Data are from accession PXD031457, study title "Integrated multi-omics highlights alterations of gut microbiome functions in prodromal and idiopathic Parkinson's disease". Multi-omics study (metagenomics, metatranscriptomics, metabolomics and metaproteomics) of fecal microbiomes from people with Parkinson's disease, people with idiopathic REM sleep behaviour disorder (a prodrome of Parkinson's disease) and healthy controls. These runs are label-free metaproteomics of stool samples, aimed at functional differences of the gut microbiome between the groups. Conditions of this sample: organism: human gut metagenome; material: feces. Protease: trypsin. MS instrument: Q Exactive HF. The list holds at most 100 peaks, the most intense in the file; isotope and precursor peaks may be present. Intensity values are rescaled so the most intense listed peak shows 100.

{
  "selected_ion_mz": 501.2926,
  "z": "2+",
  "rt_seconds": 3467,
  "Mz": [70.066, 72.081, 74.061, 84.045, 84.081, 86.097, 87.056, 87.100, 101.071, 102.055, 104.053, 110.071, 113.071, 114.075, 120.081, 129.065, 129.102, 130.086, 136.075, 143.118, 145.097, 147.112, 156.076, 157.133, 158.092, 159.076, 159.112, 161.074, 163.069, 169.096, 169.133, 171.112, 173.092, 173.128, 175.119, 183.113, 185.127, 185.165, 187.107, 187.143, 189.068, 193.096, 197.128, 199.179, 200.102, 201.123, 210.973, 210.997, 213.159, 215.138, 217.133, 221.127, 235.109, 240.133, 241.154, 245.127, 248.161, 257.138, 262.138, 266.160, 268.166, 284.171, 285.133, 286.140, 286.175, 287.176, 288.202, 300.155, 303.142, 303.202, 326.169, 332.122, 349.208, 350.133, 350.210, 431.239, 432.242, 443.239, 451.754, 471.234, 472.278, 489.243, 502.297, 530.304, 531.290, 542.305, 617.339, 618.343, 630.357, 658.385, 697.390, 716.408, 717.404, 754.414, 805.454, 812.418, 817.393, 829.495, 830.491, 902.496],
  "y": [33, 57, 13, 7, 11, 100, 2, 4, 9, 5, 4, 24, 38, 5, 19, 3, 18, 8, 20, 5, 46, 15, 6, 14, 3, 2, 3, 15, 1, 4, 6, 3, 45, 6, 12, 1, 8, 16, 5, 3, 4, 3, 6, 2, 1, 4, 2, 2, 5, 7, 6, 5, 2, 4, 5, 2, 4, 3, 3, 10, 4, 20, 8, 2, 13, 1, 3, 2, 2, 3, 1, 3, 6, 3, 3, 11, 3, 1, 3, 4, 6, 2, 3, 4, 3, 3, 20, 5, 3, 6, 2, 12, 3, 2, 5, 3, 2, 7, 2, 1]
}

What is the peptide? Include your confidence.
TALVSVFHK
Confidence: confident

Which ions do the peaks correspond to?
72.08 is imm. V, 74.06 is a1, 84.08 is imm. K-NH3, 86.10 is imm. L/I, 87.10 is imm. L/I 13C, 110.07 is imm. H, 120.08 is imm. F, 129.10 is y1-H2O, 130.09 is y1-NH3, 145.10 is a2, 147.11 is y1, 157.13 is int(AL-CO), 159.11 is int(VS-CO), 169.10 is int(VS-H2O), 173.09 is b2, 185.13 is int(AL), 185.17 is int(LV-CO), 187.11 is int(VS), 213.16 is int(LV), 257.14 is int(FH-CO), 266.16 is y2-H2O, 268.17 is b3-H2O, 284.17 is y2, 285.13 is int(FH), 286.14 is int(FH) 13C, 286.18 is b3, 287.18 is b3 13C, 431.24 is y3, 432.24 is y3 13C, 471.23 is int(SVFH), 472.28 is b5, 530.30 is y4, 617.34 is y5, 618.34 is y5 13C, 716.41 is y6, 829.50 is y7

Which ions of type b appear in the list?
b2, b3 and b5.

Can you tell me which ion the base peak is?
The ion at m/z 86.097 is imm. L/I, corresponding to the immonium ion of leucine or isoleucine.

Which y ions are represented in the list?
y1, y2, y3, y4, y5, y6 and y7.

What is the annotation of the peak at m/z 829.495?
m/z 829.495 is labelled y7, which refers to the last 7 residues (LVSVFHK), charge 1+.